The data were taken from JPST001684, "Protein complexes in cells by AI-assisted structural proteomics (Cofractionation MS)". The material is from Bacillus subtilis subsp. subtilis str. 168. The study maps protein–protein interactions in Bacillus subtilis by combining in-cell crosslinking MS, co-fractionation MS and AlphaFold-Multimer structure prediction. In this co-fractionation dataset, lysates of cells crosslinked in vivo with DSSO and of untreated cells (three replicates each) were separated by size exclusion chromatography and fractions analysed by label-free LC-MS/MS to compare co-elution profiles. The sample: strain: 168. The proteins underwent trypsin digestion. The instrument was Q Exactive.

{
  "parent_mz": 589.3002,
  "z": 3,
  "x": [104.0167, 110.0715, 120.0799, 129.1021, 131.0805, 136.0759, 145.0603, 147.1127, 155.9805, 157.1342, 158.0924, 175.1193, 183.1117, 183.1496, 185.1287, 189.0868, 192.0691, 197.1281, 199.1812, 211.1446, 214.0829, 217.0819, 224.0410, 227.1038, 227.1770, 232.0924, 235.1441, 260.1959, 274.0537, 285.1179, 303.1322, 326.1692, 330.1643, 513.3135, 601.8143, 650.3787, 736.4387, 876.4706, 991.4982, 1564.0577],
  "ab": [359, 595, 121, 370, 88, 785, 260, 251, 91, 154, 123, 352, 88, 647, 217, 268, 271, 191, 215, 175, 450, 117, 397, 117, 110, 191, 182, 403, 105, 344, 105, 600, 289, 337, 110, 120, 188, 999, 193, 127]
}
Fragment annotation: 876.4706 [y7], 136.0759 [immonium Y], 183.1496 [internal PI-CO], 326.1692 [internal PID], 110.0715 [immonium H], 214.0829 [b3-H2O], 175.1193 [y1], 285.1179 [b4-H2O], 513.3135 [y4], 145.0603 [b2], 991.4982 [y8], 197.1281 [internal VP], 232.0924 [b3], 211.1446 [internal PI], 158.0924 [y1-NH3], 650.3787 [y5], 227.1038 [internal PE], 303.1322 [b4]
Assignment: SGSAYVPIDPEHPIQR
Confidence in the match: near certain, 99%
Runners-up: n/a
Modifications: none; Calculated mass: 1764.8795 Da; Mass error: -0.4 ppm; Matched intensity: 59%; Backbone bonds with an ion: 8 of 15; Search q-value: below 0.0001; Observed mass: 1764.879 Da; Order not fixed by the main ion series: S1-G2, Y5-I8, P10-E11, P13-Q15